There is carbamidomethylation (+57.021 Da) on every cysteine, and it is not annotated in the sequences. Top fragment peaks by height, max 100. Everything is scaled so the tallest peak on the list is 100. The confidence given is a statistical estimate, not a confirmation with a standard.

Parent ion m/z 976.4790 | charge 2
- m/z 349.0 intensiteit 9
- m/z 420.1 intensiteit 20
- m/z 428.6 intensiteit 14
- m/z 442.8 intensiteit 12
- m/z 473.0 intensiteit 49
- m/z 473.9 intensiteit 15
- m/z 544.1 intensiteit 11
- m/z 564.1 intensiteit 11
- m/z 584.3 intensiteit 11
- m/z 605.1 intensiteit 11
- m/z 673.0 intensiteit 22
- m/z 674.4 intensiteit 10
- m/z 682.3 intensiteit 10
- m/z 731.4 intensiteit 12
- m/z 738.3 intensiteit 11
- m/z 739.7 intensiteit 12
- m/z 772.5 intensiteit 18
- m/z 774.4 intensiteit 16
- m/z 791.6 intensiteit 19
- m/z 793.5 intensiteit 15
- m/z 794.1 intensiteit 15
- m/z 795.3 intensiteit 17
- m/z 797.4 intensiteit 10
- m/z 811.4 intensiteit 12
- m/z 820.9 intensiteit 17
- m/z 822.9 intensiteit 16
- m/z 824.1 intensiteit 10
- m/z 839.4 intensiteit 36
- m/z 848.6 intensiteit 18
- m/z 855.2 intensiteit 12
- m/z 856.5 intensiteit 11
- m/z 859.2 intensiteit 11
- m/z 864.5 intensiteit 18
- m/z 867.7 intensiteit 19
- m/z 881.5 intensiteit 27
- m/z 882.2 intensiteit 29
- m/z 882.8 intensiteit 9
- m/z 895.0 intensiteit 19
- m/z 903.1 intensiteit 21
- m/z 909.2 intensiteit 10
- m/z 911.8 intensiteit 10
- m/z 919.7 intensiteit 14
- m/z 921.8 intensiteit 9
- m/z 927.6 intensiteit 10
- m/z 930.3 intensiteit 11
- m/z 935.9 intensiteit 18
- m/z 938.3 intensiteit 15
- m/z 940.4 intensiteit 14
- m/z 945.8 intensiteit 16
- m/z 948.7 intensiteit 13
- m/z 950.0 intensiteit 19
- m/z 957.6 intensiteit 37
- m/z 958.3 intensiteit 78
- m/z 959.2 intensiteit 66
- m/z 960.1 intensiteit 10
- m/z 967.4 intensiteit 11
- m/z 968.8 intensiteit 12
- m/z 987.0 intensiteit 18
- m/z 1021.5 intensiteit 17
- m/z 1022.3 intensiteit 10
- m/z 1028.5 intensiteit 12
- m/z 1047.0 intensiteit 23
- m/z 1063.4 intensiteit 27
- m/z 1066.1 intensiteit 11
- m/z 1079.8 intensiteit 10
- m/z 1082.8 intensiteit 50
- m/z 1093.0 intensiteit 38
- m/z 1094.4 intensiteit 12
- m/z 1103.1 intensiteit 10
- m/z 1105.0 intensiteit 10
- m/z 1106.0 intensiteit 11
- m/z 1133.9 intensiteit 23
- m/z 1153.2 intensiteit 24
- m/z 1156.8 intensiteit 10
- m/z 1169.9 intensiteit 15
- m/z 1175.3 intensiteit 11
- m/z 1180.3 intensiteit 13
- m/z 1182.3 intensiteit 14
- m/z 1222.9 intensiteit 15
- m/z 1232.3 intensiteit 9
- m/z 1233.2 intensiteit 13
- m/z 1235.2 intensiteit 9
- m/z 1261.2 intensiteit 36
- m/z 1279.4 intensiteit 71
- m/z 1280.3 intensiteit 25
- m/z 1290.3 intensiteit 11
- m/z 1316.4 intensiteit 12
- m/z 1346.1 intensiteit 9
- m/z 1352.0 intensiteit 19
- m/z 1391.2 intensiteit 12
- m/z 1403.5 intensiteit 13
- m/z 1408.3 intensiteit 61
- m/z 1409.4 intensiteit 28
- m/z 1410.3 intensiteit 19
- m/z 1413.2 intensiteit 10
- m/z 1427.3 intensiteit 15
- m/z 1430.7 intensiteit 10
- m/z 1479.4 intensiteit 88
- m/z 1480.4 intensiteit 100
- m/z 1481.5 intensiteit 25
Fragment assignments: 473.0 y_5 | 544.1 y_6 | 673.0 y_7 | 859.2 y_9 | 930.3 y_10 | 794.1 b_7 | 909.2 b_8 | 1180.3 b_11 | 1279.4 b_12 | 1408.3 b_13 | 1479.4 b_14 | 1261.2 b_12-H2O | 967.4 parent-H2O²⁺ | 473.9 y_5 isotope | 1280.3 b_12 isotope | 1409.4 b_13 isotope | 1480.4 b_14 isotope
Shortlist:
#1 NAHNFPLDLASVEAPSVNG, 99%
Mods: none
Molecular formula: C85H130N24O29
Calculated monoisotopic mass: 1950.9436 Da
Error: -0.1 ppm
Intensity explained: 29%
Neutral mass: 1950.943 Da
Order not shown by the fragments: N1-L7, P15-G19

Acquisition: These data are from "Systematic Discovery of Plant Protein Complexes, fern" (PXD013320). Sample organism: Ceratopteris richardii. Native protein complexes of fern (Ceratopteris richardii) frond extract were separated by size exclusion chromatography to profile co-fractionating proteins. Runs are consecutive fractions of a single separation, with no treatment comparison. The sample: run type: fraction series; material: frond extract; extract: native extract, size exclusion chromatography. Proteolytic enzyme: trypsin. Run on Orbitrap Fusion. MS2 resolution: low (0.5 m/z tolerance).